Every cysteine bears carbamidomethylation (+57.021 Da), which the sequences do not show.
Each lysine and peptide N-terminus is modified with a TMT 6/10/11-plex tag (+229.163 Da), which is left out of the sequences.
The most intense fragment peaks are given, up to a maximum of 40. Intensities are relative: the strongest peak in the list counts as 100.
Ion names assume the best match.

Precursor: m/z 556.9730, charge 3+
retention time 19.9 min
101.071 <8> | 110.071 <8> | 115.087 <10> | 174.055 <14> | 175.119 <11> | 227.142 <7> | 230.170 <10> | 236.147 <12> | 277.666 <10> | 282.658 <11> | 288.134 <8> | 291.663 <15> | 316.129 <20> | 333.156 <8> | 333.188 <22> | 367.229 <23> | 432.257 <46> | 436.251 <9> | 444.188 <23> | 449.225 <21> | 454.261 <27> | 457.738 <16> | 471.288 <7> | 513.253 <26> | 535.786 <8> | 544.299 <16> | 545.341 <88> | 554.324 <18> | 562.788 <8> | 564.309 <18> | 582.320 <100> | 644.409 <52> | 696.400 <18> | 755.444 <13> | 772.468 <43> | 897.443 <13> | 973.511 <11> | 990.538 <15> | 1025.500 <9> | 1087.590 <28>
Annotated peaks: 582.320 [b3], 545.341 [y5], 644.409 [y6], 432.257 [y4], 772.468 [y7], 1087.590 [y9], 454.261 [b2], 513.253 [b6²⁺], 367.229 [b1], 444.188 [int QPW[Dioxidation]], 333.188 [y3], 449.225 [b5²⁺], 316.129 [int PW[Dioxidation]], 564.309 [b3-H2O], 554.324 [a3], 544.299 [y9²⁺], 990.538 [y8], 291.663 [b3²⁺], 897.443 [b5], 755.444 [y7-NH3], 282.658 [b3-H2O²⁺], 973.511 [y8-NH3], 175.119 [y1], 230.170 [whole tag], 436.251 [b2-H2O], 1025.500 [b6], 288.134 [int PW[Dioxidation]-CO], 110.071 [immonium H], 535.786 [y9-NH3²⁺], 101.071 [immonium Q], 562.788 [b7²⁺]
Peptide: HSQPW[Dioxidation]QVLVASR
Certainty: 0.90
Lower-ranked matches: nothing close
PTMs: dioxidation on W5; Precursor error: +1.5 ppm; Explained intensity: 88%; Bond coverage: 10 of 11; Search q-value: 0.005; Order taken from the database: A10-S11

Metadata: The sample was obtained from Homo sapiens. Conditions of this sample: material: sperm from semen; clinical group: normal. The protease used was trypsin. The fragmentation method was HCD, and the measurements were made on Orbitrap Fusion.